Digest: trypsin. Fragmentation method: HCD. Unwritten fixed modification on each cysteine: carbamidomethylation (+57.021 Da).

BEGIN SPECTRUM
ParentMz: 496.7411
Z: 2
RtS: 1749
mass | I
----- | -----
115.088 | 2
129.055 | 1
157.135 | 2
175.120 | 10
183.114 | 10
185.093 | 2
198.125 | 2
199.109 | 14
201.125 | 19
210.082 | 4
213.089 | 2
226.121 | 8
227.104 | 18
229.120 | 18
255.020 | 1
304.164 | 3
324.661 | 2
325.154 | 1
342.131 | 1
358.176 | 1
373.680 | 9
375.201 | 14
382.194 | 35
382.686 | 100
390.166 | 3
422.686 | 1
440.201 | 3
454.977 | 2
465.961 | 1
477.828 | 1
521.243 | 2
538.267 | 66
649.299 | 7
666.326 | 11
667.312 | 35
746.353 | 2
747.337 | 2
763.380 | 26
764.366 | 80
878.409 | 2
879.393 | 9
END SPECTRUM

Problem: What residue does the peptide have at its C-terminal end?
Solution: Arginine, symbol R.

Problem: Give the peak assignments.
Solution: {"175.120": "y1", "185.093": "int(DP-CO)", "199.109": "int(PQ(+0.98)-CO)", "201.125": "a2", "213.089": "int(DP)", "227.104": "int(PQ(+0.98))", "229.120": "b2", "304.164": "y2", "325.154": "y5-H2O(2+)", "342.131": "int(DPQ(+0.98))", "358.176": "y3-NH3", "373.680": "y6-H2O(2+)", "375.201": "y3", "382.686": "y6(2+)", "440.201": "y7(2+)", "521.243": "y4-NH3", "538.267": "y4", "649.299": "y5-H2O", "667.312": "y5", "746.353": "y6-H2O", "747.337": "y6-NH3", "764.366": "y6", "879.393": "y7"}

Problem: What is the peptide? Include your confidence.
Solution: IDPQ(+0.98)YAER
Probability correct: 99%